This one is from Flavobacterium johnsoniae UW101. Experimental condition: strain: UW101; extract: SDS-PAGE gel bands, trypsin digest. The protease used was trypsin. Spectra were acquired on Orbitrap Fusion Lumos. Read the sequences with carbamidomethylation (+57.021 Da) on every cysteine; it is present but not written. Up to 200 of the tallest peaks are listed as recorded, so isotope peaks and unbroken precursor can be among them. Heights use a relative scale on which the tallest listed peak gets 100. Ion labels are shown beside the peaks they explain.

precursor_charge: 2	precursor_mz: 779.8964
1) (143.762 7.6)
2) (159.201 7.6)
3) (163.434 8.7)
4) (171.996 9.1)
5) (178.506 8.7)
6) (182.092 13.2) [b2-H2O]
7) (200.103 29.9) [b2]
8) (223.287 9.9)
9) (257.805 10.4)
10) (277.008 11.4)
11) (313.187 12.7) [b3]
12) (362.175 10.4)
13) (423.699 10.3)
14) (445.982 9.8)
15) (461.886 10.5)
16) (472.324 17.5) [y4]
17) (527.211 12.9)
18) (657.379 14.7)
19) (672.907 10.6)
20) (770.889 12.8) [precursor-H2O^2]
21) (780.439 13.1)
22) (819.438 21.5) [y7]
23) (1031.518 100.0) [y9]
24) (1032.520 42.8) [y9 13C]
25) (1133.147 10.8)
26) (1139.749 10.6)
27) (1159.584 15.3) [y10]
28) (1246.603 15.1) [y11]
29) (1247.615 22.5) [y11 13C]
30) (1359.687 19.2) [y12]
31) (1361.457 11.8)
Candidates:
1. QAISQPDMTDLLAR, probability 90%
Modifications: none; Matched intensity: 62%; Backbone bonds with an ion: 6 of 13; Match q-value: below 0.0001; Residues the ladder does not order: Q1-A2, P6-D7, M8-D10, L11-R14